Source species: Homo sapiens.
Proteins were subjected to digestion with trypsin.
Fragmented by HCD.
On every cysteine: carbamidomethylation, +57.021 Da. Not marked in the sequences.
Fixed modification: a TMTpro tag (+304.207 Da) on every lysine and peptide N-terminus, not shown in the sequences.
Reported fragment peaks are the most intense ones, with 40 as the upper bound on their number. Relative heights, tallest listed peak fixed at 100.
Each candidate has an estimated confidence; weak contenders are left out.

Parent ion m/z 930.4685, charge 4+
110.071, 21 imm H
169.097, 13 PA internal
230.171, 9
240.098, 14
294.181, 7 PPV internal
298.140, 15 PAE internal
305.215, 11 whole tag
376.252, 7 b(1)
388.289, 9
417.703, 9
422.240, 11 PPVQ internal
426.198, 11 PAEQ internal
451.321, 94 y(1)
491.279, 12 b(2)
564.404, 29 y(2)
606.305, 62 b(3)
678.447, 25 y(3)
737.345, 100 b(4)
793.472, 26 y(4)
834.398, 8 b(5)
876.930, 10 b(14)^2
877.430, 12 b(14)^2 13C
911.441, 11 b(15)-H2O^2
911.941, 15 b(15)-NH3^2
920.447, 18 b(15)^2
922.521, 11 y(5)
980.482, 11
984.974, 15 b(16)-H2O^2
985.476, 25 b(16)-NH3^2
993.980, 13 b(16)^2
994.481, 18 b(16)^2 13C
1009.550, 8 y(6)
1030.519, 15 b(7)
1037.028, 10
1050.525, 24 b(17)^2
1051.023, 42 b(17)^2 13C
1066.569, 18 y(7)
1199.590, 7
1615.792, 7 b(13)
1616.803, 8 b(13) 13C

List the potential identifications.
ADDMPPVQGTVAEHSFLPAEQQGSEDNLK (prob. 0.99)

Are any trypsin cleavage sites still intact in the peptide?
Count: 0.